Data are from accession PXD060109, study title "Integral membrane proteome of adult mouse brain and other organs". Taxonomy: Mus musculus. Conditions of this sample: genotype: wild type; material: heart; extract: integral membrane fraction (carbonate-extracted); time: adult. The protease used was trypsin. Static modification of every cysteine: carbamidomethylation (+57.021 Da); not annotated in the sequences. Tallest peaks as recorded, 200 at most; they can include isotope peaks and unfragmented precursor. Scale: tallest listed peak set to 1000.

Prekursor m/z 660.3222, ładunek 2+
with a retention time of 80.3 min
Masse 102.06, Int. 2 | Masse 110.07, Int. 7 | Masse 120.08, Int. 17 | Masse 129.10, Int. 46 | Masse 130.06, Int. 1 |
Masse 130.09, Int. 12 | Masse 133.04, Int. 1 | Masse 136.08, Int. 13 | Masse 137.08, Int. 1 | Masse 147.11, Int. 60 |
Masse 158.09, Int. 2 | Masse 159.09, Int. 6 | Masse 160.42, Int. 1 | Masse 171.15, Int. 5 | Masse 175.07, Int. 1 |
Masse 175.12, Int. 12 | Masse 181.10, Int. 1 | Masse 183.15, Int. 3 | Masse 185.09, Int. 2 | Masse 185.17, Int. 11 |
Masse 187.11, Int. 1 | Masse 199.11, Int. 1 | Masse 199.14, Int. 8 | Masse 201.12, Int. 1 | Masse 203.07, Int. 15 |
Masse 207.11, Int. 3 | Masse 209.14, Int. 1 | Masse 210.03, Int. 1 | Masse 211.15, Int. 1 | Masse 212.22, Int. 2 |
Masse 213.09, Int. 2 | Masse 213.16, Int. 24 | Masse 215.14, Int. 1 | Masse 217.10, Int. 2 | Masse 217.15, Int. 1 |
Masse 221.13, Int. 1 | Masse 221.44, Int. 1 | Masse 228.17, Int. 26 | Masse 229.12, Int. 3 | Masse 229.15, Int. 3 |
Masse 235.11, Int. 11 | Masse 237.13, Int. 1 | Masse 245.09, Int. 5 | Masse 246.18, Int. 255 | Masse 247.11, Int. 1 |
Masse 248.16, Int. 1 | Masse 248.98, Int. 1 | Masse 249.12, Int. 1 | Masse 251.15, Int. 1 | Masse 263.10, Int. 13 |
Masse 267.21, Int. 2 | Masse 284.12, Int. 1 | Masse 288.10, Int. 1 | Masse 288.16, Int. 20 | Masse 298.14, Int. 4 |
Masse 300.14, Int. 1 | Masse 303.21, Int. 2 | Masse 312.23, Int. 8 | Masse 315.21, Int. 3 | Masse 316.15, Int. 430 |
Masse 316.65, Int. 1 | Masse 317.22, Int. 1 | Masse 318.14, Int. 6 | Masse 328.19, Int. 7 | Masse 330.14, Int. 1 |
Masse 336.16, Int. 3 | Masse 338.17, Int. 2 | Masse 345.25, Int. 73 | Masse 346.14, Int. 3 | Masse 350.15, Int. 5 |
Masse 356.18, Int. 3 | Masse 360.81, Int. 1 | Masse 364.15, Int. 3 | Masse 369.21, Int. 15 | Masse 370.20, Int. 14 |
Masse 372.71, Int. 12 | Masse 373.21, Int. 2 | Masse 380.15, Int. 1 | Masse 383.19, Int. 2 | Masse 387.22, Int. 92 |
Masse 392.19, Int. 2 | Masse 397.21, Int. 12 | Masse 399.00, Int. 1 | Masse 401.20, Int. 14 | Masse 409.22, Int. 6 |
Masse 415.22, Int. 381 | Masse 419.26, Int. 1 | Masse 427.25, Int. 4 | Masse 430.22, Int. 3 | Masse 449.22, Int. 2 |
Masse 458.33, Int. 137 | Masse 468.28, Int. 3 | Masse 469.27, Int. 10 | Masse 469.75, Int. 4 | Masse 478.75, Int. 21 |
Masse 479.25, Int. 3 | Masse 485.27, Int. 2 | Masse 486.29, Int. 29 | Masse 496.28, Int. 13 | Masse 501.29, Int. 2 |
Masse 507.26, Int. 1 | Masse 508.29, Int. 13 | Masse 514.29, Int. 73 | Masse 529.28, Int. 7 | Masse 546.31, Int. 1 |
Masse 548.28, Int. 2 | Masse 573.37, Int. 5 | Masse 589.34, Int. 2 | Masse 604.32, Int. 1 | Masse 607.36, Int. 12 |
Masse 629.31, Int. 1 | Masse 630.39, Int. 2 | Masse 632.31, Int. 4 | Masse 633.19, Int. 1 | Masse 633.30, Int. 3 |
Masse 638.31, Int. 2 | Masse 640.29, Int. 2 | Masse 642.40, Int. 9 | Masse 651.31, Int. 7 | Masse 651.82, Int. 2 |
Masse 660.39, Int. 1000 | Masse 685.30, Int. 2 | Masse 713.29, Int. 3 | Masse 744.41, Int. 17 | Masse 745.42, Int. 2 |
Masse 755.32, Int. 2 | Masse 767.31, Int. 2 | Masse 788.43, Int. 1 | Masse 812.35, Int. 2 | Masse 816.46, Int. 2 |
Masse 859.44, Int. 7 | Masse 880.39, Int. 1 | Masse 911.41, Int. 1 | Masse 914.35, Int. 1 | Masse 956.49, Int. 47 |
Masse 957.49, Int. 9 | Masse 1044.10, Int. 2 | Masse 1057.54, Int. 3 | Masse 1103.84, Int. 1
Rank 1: S[Formyl]FTPDHVVYAR
Confidence: 20%
Competing matches: [Formyl]-SFTPDHVVYAR (20%)
The site of the modification is ambiguous.
Observed mass: 1318.630 Da
Assigned peaks for the leading candidate:
110.07 → immonium H
120.08 → immonium F
136.08 → immonium Y
137.08 → immonium Y iso1
158.09 → y1-NH3+
175.12 → y1+
235.11 → a2+
245.09 → b2-H2O+
263.10 → b2+
336.16 → a3+
346.14 → b3-H2O+
364.15 → b3+
372.71 → y6++
373.21 → y6++ iso1
392.19 → y3-NH3+
409.22 → y3+
430.22 → y7++
469.75 → y8-H2O++
478.75 → y8++
479.25 → y8++ iso1
508.29 → y4+
529.28 → y9++
607.36 → y5+
651.31 → parent-H2O++
651.82 → parent-H2O++ iso1
685.30 → a6+
713.29 → b6+
744.41 → y6+
745.42 → y6+ iso1
859.44 → y7+
956.49 → y8+
957.49 → y8+ iso1
1057.54 → y9+